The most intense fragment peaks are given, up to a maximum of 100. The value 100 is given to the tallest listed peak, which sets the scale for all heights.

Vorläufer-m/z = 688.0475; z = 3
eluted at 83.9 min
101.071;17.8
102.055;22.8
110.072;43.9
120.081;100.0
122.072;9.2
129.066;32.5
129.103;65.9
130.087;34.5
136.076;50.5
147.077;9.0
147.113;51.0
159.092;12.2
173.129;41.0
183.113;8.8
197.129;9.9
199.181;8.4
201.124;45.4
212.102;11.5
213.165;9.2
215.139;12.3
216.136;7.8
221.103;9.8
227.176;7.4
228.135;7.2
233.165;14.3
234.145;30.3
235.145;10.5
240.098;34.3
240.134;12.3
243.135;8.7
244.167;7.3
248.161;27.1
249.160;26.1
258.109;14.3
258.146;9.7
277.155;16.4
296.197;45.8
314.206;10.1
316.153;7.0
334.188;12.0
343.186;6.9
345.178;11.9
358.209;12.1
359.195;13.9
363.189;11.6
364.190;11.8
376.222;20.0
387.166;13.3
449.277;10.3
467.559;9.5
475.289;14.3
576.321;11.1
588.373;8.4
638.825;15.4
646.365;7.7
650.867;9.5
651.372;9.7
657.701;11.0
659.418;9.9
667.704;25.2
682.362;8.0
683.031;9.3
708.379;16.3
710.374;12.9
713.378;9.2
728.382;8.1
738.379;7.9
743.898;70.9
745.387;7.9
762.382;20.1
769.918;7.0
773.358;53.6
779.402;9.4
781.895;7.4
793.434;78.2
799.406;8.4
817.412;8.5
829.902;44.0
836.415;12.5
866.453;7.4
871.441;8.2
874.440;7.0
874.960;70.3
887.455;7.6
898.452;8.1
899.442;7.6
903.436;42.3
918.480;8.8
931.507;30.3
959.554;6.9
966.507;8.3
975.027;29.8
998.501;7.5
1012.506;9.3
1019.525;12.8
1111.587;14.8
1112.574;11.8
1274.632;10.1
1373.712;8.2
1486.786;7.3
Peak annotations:
m/z 101.071: Imm-Q
m/z 102.055: Imm-E
m/z 129.103: y1-H2O+
m/z 130.087: y1-NH3+
m/z 136.076: Imm-Y
m/z 147.113: y1+
m/z 173.129: a2+
m/z 183.113: b2-H2O+
m/z 201.124: b2+
m/z 248.161: y2+
m/z 296.197: b3-H2O+
m/z 314.206: b3+
m/z 358.209: y3-H2O+
m/z 359.195: y3-NH3+
m/z 364.190: int SLY
m/z 376.222: y3+
m/z 475.289: y4+
m/z 588.373: y5+
m/z 650.867: y11++
m/z 651.372: y11++ iso1
m/z 659.418: y6+
m/z 682.362: parent-NH3+++
m/z 708.379: y12++
m/z 743.898: y13++
m/z 793.434: y14++
m/z 866.453: y15-NH3++
m/z 874.960: y15++
m/z 931.507: y16++
m/z 966.507: y17-NH3++
m/z 975.027: y17++
m/z 1486.786: y13+
What it could be: {"LSLYVADENRELALVQTK": 0.99}
Chemical formula: C91H152N24O30
Error: +4.9 ppm
Bonds covered: 13 of 17
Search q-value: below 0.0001
From protein: E3 ubiquitin-protein ligase NEDD4-like (Nedd4l, Q8CFI0)
Measured neutral mass: 2061.121 Da

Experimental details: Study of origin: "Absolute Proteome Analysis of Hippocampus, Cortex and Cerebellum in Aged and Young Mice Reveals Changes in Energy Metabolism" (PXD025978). Species: Mus musculus. Conditions of this sample: strain: C57BL/10J; extract: SDS lysate, MED FASP LysC and trypsin digest. Proteolytic enzyme: trypsin. Instrument and fragmentation method: Q Exactive HF, HCD.